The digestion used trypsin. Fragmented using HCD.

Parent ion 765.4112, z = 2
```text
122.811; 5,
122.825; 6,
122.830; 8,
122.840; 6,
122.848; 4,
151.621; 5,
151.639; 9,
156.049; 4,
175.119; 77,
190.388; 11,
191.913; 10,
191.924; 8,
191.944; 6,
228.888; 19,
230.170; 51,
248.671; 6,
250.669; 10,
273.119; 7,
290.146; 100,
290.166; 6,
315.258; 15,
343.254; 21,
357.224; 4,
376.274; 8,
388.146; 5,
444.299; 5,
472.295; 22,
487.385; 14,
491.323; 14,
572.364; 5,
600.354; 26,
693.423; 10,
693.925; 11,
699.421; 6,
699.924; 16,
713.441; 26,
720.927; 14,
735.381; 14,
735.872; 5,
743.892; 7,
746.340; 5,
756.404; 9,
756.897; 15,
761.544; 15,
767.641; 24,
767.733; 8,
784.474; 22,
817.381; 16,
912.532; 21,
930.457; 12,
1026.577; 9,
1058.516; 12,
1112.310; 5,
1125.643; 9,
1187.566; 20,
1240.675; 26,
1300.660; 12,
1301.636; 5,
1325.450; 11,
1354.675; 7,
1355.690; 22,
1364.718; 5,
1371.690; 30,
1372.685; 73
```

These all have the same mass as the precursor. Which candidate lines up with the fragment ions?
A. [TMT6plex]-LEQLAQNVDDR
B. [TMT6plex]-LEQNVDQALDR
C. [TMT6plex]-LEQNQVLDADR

A; [TMT6plex]-LEQLAQNVDDR. How many b and y ions match? 17 for A, 10 for B and 10 for C.

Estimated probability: 99%
What each peak is: 290.146 y2, 175.119 y1, 230.170 tag ion, 713.441 b4, 600.354 b3, 1240.675 b9, 472.295 b2, 1355.690 b10, 784.474 b5, 343.254 b1, 912.532 b6, 1187.566 y10, 817.381 y7, 756.897 parent-NH3++, 315.258 a1, 1058.516 y9, 930.457 y8, 756.404 parent-H2O++, 1026.577 b7, 1125.643 b8, 273.119 y2-NH3, 388.146 y3-NH3, 746.340 y6, 444.299 a2, 572.364 a3